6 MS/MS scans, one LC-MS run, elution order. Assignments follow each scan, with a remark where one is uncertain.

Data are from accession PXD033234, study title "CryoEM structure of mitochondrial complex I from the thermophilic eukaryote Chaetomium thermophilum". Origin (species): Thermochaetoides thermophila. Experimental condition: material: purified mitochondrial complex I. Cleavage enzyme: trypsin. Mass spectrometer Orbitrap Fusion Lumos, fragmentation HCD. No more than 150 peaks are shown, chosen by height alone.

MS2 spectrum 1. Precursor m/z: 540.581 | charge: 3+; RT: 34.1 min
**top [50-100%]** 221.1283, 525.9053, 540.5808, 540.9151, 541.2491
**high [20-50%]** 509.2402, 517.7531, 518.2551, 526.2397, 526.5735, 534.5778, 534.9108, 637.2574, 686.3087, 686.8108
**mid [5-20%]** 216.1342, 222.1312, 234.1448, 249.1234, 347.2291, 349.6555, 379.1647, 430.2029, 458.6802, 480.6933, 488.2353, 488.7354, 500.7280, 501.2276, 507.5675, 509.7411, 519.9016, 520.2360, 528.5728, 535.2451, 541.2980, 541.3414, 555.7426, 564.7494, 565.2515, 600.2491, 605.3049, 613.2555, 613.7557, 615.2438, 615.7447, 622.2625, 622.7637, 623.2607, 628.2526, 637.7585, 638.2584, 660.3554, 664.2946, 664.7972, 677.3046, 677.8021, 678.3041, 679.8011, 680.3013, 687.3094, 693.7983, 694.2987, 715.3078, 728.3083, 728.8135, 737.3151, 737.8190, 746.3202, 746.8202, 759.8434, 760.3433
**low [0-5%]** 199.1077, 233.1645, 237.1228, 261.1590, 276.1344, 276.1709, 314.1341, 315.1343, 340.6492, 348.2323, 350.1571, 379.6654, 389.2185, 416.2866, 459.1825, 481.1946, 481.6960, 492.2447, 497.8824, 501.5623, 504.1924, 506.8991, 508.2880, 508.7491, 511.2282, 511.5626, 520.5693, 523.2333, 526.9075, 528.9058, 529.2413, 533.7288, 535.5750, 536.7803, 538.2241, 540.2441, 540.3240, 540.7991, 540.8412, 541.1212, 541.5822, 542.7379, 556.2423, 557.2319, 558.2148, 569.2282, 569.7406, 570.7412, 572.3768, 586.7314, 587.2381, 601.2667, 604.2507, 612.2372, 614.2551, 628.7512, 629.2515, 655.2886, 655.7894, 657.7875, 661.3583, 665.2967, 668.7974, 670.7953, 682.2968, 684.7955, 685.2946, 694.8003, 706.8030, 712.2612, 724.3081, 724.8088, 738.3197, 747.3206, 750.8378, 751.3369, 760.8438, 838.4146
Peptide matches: {"TFKDLGMEPTDISK with a calcium ion in place of two protons (+37.947 Da); the site is not settled": "good, 90%"}
Explained peaks: parent^3 540.5808; parent^3 13C 540.9151; a2 221.1283; parent^3 13C2 541.2491; parent-18^3 534.5778; y12^2 686.3087; b11^2 637.2574; parent-18^3 13C 534.9108; y12^2 13C 686.8108; b8^2 480.6933; y11^2 622.2625; y12-18^2 677.3046; parent-18^3 13C2 535.2451; b11^2 13C 637.7585; y12-18^2 13C 677.8021; y6 660.3554; y11^2 13C 622.7637; y2 234.1448; y12^2 13C2 687.3094; y10^2 564.7494; y3 347.2291; b13-18^2 728.3083; b12^2 693.7983; y12-18^2 13C2 678.3041; b13^2 13C 737.8190; y11-18^2 613.2555; b13^2 737.3151; y13^2 13C 760.3433; y13^2 759.8434; b13-18^2 13C 728.8135; y11-18^2 13C 613.7557; y10-18^2 555.7426; y2-18 216.1342; b11^2 13C2 638.2584; a2 13C 222.1312; b2 249.1234; b12^2 13C 694.2987; y10^2 13C 565.2515; b11-18^2 628.2526; y11^2 13C2 623.2607; y13^3 506.8991; b8^2 13C 481.1946; y10-18^2 13C 556.2423; y13-18^2 750.8378; b4 492.2447; y6 13C 661.3583; parent^3 13C3 541.5822; b13^2 13C2 738.3197; y11-18^2 13C2 614.2551; b12-18^2 13C 685.2946; b11-18^2 13C 628.7512; y13^2 13C2 760.8438; parent-18^3 13C3 535.5750; internal PT 199.1077; b12^2 13C2 694.8003; internal FK 276.1709; b12-18^2 684.7955; b11-18^2 13C2 629.2515; y13-18^2 13C 751.3369; b8^2 13C2 481.6960; internal PTD 314.1341; y3 13C 348.2323

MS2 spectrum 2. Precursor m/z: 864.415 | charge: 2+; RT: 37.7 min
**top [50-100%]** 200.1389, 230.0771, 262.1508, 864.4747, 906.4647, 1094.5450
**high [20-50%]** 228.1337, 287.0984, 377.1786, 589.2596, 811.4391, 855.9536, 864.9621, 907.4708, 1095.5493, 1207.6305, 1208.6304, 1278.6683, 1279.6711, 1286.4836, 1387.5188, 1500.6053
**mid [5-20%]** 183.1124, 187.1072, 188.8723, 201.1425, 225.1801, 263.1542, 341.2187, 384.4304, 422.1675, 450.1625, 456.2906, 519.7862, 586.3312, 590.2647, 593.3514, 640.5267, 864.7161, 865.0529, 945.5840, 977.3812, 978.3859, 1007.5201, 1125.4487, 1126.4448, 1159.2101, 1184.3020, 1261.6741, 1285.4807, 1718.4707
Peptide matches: {"NN[Deamidated]GYAISTPTLEQYR": "fair, 80%", "N[Deamidated]NGYAISTPTLEQYR": "speculative, 20%"}
Positional isomers that this scan does not fully resolve.
Explained peaks (top candidate): y9 1094.5450; y7 906.4647; b2 230.0771; b3 287.0984; y9 13C 1095.5493; y11 1278.6683; y10 1207.6305; y10 13C 1208.6304; y11 13C 1279.6711; y7 13C 907.4708; a4 422.1675; y8 1007.5201; b4 450.1625

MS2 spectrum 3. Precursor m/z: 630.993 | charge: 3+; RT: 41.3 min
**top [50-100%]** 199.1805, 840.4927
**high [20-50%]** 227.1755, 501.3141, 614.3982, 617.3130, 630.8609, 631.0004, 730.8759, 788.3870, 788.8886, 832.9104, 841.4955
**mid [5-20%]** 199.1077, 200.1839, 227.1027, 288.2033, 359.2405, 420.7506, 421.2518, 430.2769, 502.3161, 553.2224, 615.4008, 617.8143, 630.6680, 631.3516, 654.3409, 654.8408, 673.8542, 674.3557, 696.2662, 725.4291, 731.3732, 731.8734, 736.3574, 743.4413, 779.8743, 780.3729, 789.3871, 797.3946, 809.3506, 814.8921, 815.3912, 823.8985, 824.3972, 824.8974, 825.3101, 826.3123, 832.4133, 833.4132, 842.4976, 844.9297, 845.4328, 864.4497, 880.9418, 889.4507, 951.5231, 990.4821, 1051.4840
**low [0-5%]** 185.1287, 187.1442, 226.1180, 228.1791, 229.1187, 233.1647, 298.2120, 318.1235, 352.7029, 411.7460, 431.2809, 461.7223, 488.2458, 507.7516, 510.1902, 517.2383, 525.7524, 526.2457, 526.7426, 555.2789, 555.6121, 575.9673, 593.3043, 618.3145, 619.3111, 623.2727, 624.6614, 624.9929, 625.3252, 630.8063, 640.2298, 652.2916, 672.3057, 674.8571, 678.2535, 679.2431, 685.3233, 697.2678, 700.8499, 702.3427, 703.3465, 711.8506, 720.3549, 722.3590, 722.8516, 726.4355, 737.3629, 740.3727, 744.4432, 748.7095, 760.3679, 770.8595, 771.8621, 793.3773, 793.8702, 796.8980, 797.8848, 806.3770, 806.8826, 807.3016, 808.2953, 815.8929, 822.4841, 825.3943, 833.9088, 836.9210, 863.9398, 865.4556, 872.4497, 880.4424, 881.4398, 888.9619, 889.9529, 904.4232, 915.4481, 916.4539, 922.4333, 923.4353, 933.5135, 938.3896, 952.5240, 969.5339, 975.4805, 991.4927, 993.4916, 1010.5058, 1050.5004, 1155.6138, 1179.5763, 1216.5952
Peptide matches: {"LLANGDKWEPELAAAIR and an aluminium ion in place of three protons (+23.958 Da), position not fixed by the fragments": "good, 90%"}
Explained peaks: y8 840.4927; a2 199.1805; y8 13C 841.4955; b2 227.1755; y15^2 832.9104; y14-18^2 788.3870; y6 614.3982; y5 501.3141; y14-18^2 13C 788.8886; y8^2 420.7506; y15-18^2 823.8985; y4 430.2769; y15^2 13C 833.4132; y15-18^2 13C 824.3972; y9-18 951.5231; y14-18^2 13C2 789.3871; y8^2 13C 421.2518; internal EP 227.1027; y3 359.2405; a2 13C 200.1839; y6 13C 615.4008; y8 13C2 842.4976; y7 743.4413; y2 288.2033; y16^2 889.4507; y5 13C 502.3161; y7-18 725.4291; b7 736.3574; b9 1051.4840; y15-18^2 13C2 824.8974; internal EP-28 199.1077; y9 969.5339; b8^2 461.7223; b8 922.4333; parent-18^3 624.9929; y7 13C 744.4432; y15^2 13C2 833.9088; y9-18 13C 952.5240; b3 298.2120; b2 13C 228.1791; y12-17^2 703.3465; internal LA 185.1287; b15-17^2 793.8702; y10 1155.6138; y8-18^2 411.7460; b7 13C 737.3629; b15-18^2 793.3773; y16-18^2 880.4424; y8-18 822.4841; b9-18^2 517.2383; b8-18 904.4232; b9^2 526.2457; b8 13C 923.4353; y4 13C 431.2809; parent-18^3 13C 625.3252; y12^2 711.8506; y15-18^2 13C3 825.3943; y16^2 13C 889.9529; b9^2 13C 526.7426; y7-18 13C 726.4355

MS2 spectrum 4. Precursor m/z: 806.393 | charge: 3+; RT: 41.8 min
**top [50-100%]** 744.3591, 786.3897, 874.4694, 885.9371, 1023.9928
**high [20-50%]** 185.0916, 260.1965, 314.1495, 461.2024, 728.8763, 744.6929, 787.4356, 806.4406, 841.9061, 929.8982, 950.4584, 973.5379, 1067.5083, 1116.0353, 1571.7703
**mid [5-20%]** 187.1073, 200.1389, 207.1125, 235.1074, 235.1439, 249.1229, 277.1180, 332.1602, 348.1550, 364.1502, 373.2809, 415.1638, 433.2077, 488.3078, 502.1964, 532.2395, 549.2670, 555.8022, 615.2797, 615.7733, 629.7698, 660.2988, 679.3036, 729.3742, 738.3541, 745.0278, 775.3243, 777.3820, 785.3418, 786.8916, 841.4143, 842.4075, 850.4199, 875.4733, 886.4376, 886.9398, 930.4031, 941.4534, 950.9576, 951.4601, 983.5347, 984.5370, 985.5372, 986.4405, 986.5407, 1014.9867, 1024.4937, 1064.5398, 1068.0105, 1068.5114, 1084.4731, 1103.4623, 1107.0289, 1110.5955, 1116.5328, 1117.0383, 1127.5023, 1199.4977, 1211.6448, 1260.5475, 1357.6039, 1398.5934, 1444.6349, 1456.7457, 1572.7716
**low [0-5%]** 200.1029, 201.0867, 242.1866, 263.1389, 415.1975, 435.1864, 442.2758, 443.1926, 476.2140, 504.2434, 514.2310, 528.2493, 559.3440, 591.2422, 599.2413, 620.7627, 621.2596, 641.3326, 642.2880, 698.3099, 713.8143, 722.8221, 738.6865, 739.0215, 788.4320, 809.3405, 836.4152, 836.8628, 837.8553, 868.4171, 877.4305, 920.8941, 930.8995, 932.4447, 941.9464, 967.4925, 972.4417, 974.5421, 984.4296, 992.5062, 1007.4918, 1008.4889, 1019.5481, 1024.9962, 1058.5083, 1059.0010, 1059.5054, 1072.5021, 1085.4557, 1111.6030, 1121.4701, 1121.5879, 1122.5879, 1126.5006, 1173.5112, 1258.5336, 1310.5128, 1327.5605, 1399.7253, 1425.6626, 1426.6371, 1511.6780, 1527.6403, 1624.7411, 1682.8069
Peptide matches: {"SVPSFEAQN[Deamidated]GSTTHVSPMADILK": "firm, 99%"}
Explained peaks: y21^3 744.3591; y8 874.4694; y15^2 786.3897; y17^2 885.9371; y19^2 1023.9928; y20^2 1067.5083; y18^2 950.4584; y7 787.4356; y14^2 728.8763; y9 973.5379; internal PS 185.0916; y21^2 1116.0353; internal PSFE 461.2024; y16-17^2 841.9061; y21^3 13C 744.6929; y15 1571.7703; internal PSF-18 314.1495; y2 260.1965; y10 1110.5955; y21^3 13C2 745.0278; internal PSFEA 532.2395; internal PSFEAQ 660.2988; internal PMAD 415.1638; internal PSF 332.1602; y14 1456.7457; y18-18^2 941.4534; y17^2 13C 886.4376; y3 373.2809; internal FE 277.1180; y16^2 850.4199; y19^2 13C 1024.4937; b2 187.1073; y10^2 555.8022; y16-18^2 841.4143; y18^2 13C 950.9576; internal SFE 364.1502; y21^2 13C 1116.5328; y18^2 13C2 951.4601; y20^2 13C 1068.0105; y15^2 13C 786.8916; internal SF-28 207.1125; y17^2 13C2 886.9398; internal SF 235.1074; b14 1444.6349; y8 13C 875.4733; y11 1211.6448; internal FE-28 249.1229; y16-17^2 13C 842.4075; y15 13C 1572.7716; y21^2 13C2 1117.0383; y20^2 13C2 1068.5114; y21-18^2 1107.0289; y15-18^2 777.3820; internal FEA 348.1550; y4 488.3078; y14^2 13C 729.3742; y19-18^2 1014.9867; y19^2 13C2 1024.9962; y20-18^2 1058.5083; y20-18^2 13C 1059.0010; b14^2 722.8221; internal PMADI 528.2493; b14-18^2 713.8143; y7 13C 788.4320; internal VSPM 415.1975; y13 1399.7253; y9 13C 974.5421; internal SFEA 435.1864; y17-17^2 877.4305; y10 13C 1111.6030; internal FEAQ 476.2140; y2-18 242.1866; internal AQ 200.1029; y16-17 1682.8069; y20-18^2 13C2 1059.5054; internal PMADIL 641.3326; internal EA 201.0867; y5 559.3440

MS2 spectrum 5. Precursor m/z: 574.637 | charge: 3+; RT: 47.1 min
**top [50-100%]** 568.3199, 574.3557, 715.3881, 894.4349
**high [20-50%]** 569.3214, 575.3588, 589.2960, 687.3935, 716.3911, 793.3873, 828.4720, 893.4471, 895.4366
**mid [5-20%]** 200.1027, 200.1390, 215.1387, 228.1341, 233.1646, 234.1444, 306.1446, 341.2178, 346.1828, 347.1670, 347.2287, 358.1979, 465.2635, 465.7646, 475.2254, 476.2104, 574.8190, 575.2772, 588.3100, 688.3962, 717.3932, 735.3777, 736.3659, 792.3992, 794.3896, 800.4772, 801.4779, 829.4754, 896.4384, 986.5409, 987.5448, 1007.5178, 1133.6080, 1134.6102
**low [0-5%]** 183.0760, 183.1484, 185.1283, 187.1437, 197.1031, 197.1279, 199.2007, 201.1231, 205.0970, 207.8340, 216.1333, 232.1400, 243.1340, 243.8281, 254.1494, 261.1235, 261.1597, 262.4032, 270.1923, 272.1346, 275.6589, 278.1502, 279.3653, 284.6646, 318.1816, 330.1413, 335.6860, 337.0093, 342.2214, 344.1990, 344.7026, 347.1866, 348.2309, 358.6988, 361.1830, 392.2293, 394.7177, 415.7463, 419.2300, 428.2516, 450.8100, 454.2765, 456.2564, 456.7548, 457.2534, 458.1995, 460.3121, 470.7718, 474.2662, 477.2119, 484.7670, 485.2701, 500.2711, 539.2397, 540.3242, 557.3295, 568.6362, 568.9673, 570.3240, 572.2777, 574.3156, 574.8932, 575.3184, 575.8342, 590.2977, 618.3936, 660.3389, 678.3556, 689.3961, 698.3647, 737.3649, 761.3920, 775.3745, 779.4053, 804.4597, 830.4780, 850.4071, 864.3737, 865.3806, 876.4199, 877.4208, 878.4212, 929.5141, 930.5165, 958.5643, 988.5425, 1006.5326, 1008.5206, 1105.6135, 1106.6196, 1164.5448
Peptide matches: {"RLPSNFITGFLEGRN[Deamidated]": "firm, 98%"}
Explained peaks: b6 715.3881; y8 894.4349; b5 568.3199; b6 13C 716.3911; y7 793.3873; a6 687.3935; y8 13C 895.4366; b7 828.4720; b5 13C 569.3214; y5 589.2960; y6 736.3659; y4 476.2104; b9 986.5409; y3 347.1670; a6 13C 688.3962; y7 13C 794.3896; a7 800.4772; b7 13C 829.4754; b8^2 465.2635; b9 13C 987.5448; b6 13C2 717.3932; a7 13C 801.4779; b6^2 358.1979; b8^2 13C 465.7646; b10 13C 1134.6102; internal FI-28 233.1646; internal TGF 306.1446; y9 1007.5178; b10 1133.6080; y8 13C2 896.4384; internal IT 215.1387; b2 270.1923; y8-18 876.4199; a5 540.3242; y5 13C 590.2977; y4-18 458.1995; y8-18 13C 877.4208; y6 13C 737.3649; b8-18^2 456.2564; parent-18^3 568.6362; b7 13C2 830.4780; a10 1105.6135; b8 929.5141; y7-18 775.3745; internal GF 205.0970; b5 13C2 570.3240; y9 13C 1008.5206; a6 13C2 689.3961; b8-18^2 13C2 457.2534; y4 13C 477.2119; b4 454.2765; b9-18^2 484.7670; a10 13C 1106.6196; b8-18^2 13C 456.7548; b6^2 13C 358.6988; b8 13C 930.5165; parent-18^3 13C 568.9673; internal LE 243.1340; b5^2 284.6646; y8-18 13C2 878.4212; internal FITG 419.2300; b6-17 698.3647; b9 13C2 988.5425; y2-18 272.1346; y3-17 330.1413; internal PSNFIT 660.3389; internal GFL 318.1816; b5-18^2 275.6589; internal FI 261.1597; internal IT-18 197.1279; internal IT-28 187.1437

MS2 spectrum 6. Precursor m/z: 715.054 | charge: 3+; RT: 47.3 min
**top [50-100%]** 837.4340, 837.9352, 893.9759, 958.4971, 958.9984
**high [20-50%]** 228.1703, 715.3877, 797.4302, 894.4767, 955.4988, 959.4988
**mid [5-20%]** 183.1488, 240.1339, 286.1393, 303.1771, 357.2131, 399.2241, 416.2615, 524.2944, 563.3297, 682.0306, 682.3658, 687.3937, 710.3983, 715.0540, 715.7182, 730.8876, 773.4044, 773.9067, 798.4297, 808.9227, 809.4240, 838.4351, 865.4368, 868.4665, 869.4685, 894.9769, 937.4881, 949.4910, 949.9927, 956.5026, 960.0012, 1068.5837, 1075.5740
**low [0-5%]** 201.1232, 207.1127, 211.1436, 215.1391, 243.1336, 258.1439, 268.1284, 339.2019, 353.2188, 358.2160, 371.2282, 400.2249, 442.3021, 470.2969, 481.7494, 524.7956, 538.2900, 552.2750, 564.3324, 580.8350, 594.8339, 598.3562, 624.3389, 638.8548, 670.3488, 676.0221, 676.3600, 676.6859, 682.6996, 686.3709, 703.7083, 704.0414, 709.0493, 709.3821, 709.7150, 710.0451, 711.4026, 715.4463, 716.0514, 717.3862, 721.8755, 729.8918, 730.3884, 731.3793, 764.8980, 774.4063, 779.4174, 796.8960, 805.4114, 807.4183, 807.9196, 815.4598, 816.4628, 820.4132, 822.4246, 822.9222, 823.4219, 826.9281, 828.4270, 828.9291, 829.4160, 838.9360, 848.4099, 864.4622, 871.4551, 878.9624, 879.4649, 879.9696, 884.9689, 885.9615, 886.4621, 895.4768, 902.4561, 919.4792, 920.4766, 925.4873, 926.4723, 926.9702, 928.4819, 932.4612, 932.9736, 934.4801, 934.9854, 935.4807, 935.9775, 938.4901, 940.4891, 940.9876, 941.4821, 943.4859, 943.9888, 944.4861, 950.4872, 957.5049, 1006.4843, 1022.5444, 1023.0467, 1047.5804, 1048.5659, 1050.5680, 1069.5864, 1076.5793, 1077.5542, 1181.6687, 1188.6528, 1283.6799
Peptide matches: not identified